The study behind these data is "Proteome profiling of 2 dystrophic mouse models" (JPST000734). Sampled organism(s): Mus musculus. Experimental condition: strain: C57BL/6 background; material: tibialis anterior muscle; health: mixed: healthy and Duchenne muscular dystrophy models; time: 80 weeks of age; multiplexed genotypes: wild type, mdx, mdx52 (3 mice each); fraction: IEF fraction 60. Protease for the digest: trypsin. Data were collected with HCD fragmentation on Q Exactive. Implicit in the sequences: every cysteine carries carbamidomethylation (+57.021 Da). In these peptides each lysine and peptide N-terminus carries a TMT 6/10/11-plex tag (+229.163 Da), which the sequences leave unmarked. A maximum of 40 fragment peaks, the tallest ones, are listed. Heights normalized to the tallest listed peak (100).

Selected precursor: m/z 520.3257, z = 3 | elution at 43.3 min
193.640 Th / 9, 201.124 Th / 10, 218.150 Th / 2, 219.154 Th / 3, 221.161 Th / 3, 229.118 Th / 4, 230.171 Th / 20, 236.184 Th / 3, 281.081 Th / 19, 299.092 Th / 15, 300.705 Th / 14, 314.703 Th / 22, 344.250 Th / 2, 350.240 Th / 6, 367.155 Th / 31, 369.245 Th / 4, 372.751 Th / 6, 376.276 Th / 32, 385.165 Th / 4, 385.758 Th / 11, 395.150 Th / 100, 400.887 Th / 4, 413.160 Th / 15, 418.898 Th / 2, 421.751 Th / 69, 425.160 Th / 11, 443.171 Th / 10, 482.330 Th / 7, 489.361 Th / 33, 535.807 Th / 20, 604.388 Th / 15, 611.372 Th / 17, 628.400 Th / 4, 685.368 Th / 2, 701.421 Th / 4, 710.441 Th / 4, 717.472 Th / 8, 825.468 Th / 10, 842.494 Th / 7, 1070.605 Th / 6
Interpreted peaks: 376.276 y1 +K; 489.361 y2 +I; 604.388 y3 +D; 717.472 y4 +I; 193.640 b1^2+ +R; 628.400 b3 +LE; 314.703 b3^2+; 842.494 b5 +VD; 421.751 b5^2+; 1070.605 b7 +ID; 535.807 b7^2+; 482.330 b2-NH3; 611.372 b3-NH3; 710.441 b4-NH3; 825.468 b5-NH3; 201.124 int. EV-CO; 229.118 int. EV; 230.171 intact tag
Peptide call: RLEVDIDIK
Match confidence: high, 99%
Modifications: only the fixed ones; Chemical formula: C64[13C]8H125N15[15N]2O20; Theoretical neutral mass: 1557.9496 Da; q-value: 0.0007; From protein: Fibrinogen alpha chain (Fga, E9PV24); Position in protein: 169-177; Species: Mus musculus; Observed mass: 1557.955 Da